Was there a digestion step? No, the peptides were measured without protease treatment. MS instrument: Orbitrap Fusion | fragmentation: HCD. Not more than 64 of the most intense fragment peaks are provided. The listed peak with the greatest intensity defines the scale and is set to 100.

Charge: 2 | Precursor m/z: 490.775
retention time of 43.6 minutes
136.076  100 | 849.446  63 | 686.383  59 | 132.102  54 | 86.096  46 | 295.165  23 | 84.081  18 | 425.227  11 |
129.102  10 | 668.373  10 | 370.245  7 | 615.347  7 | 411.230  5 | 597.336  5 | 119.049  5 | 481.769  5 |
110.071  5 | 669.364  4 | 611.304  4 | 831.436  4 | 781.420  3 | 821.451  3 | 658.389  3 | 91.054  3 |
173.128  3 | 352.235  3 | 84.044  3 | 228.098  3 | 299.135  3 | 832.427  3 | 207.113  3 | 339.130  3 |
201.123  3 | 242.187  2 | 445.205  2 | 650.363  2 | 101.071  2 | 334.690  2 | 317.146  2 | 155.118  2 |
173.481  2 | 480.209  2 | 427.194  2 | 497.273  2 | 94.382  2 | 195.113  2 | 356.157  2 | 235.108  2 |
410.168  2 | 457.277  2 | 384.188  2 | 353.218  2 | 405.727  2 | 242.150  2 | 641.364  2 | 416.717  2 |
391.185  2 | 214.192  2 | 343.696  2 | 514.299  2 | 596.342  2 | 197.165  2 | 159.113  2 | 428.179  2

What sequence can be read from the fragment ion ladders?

The precursor at m/z 490.775 with charge 2+ has a neutral mass of 979.535 Da.

y series | from C-terminus | start H2O + H+ (19.018):
y1 132.102: +113.084 = L/I
y2 295.165: +163.063 = Y
y(n) 611.304: +316.139 = a gap, not read here
Spacing between the final y ion and MH+: 369.24 = a gap, not read here

b ladder from the N-terminus, baseline proton = 1.007:
b2 242.187: +241.180 = a gap that could be K + L/I
b3 370.245: +128.058 = Q
b4 457.277: +87.032 = S
b5 514.299: +57.022 = G
b6 615.347: +101.048 = T
b7 686.383: +71.036 = A
b8 849.446: +163.063 = Y
Remaining mass between the last b ion and MH+ - H2O: 113.09 = L/I

So far the sequence reads [241.180]QSGTAYL, with masses in place of the unread parts. Each L may be isoleucine.

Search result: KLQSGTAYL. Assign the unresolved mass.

241.180 Da is KL, whose residues add up to 241.179.
Calculated mass 979.534 Da; observed 979.535 Da.

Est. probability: 99%
Annotated peaks:
132.102 y1 +L
295.165 y2 +Y
611.304 y6
242.187 b2 +KL
370.245 b3 +Q
457.277 b4 +S
514.299 b5 +G
615.347 b6 +T
686.383 b7 +A
343.696 b7^2
849.446 b8 +Y
425.227 b8^2
352.235 b3-H2O
353.218 b3-NH3
497.273 b5-NH3
597.336 b6-H2O
668.373 b7-H2O
669.364 b7-NH3
334.690 b7-H2O^2
831.436 b8-H2O
832.427 b8-NH3
416.717 b8-NH3^2
214.192 a2
658.389 a7
821.451 a8
481.769 precursor-H2O^2
207.113 AY-CO internal
235.108 AY internal
242.150 LQ internal
317.146 SGTA internal
84.044 imm. Q-NH3
84.081 imm. K-NH3
86.096 imm. L/I
101.071 imm. Q
136.076 imm. Y